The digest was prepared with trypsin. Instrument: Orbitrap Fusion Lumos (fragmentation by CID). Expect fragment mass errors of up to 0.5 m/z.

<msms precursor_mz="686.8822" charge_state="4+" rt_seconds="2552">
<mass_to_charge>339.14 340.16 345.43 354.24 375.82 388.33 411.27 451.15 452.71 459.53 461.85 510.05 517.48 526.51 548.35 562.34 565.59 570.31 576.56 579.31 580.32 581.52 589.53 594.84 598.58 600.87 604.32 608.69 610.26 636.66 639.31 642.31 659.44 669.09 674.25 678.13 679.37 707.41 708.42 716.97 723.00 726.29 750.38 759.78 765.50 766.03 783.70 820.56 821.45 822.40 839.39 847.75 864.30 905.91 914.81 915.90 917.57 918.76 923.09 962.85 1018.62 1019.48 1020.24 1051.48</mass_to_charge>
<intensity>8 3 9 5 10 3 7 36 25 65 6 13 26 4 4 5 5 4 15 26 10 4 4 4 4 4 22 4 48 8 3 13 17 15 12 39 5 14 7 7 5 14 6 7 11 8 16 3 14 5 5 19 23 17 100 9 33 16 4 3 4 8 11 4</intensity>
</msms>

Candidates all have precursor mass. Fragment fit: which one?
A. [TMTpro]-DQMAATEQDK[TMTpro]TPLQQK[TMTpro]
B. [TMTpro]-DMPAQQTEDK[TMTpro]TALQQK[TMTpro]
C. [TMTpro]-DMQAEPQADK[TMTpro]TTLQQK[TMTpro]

[TMTpro]-DQMAATEQDK[TMTpro]TPLQQK[TMTpro], listed as A.

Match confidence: high
Explained peaks: 914.81 = b11(2+), 459.53 = y5(2+), 451.15 = y1, 917.57 = y5, 579.31 = y2, 864.30 = b10(2+), 847.75 = y9(2+), 905.91 = b11-NH3(2+) or b11-H2O(2+), 783.70 = y8(2+), 918.76 = y5 M+1, 707.41 = y3, 821.45 = b5, 642.31 = y11(3+), 510.05 = y6(2+), 580.32 = y2 M+1, 375.82 = b4(2+), 1019.48 = b13(2+), 708.42 = y3 M+1, 750.38 = b4, 822.40 = b5 M+1, 354.24 = y3(2+), 562.34 = y2-NH3, 548.35 = b2, 1018.62 = y6, 1051.48 = b7, 820.56 = y4